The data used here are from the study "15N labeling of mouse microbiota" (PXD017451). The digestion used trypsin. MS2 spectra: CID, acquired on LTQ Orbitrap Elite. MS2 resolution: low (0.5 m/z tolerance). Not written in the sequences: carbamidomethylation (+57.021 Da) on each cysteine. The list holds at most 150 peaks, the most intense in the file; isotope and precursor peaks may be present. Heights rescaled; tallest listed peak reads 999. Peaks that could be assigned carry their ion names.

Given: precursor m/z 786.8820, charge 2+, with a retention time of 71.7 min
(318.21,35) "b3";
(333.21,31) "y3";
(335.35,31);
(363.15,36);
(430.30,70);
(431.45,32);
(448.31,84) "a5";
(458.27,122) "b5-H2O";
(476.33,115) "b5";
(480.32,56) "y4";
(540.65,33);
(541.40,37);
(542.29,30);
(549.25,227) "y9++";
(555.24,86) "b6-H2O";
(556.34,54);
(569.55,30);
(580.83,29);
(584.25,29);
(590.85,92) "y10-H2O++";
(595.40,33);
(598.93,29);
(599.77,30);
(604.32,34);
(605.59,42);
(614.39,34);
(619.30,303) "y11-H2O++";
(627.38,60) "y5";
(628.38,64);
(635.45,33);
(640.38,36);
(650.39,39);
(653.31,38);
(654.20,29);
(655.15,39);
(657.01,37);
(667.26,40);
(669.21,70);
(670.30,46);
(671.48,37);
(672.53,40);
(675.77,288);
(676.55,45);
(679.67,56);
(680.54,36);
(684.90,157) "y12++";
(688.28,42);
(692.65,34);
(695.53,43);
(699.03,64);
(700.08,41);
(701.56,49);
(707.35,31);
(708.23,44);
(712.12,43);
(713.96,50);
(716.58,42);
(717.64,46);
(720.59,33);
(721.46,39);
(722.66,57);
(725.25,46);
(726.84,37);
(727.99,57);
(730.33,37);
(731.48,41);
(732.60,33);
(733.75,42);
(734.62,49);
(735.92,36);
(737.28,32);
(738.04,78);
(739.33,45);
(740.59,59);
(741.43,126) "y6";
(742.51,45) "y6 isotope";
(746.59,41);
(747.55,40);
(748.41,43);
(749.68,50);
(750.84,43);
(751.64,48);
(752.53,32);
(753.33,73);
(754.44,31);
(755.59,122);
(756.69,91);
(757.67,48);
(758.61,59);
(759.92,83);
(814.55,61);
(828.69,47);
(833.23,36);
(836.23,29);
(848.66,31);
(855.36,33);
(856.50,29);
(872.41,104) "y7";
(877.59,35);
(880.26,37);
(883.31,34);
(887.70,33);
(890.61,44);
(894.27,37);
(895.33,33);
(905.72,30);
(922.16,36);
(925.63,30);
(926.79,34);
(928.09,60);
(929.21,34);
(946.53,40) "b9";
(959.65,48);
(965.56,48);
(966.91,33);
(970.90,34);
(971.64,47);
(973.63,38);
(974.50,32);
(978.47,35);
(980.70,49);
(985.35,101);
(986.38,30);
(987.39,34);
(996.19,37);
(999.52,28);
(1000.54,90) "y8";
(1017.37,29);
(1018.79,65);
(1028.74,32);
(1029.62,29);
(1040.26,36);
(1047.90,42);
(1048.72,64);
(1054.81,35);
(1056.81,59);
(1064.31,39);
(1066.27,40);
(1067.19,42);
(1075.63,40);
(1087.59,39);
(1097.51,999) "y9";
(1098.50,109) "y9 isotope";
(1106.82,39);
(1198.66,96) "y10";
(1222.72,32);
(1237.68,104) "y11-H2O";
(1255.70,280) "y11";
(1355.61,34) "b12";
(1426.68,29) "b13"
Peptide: GFIGTPQMNFFDAK (confident)
Molecular formula: C73H105N17O20S
Error: +3.3 ppm
Share of listed intensity explained: 38%
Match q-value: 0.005
Neutral mass: 1571.749 Da
Order taken from the database: G1-F2